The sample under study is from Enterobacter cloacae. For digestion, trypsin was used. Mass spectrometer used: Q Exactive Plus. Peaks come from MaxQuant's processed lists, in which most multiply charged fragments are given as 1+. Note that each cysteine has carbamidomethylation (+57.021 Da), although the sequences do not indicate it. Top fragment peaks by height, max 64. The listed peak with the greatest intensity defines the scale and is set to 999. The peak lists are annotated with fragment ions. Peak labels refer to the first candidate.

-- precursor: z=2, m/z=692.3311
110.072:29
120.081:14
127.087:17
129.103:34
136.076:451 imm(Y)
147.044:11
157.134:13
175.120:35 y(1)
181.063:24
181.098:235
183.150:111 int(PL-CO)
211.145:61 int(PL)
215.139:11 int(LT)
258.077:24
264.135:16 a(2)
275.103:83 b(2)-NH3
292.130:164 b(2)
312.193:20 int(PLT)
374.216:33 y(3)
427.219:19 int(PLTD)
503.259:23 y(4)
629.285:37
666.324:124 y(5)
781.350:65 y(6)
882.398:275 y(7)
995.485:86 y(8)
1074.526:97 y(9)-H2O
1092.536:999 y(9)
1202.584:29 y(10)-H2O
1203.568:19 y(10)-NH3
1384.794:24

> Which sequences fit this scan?
YQPLTDYEAQR
Confidence in the match: confident
Other possibilities: nothing close

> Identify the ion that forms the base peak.
mz=1092.536; ion=y(9); description=the last 9 residues (PLTDYEAQR), charge 1+

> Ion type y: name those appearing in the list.
y1, y3, y4, y5, y6, y7, y8 and y9.

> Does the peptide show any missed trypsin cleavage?
None present.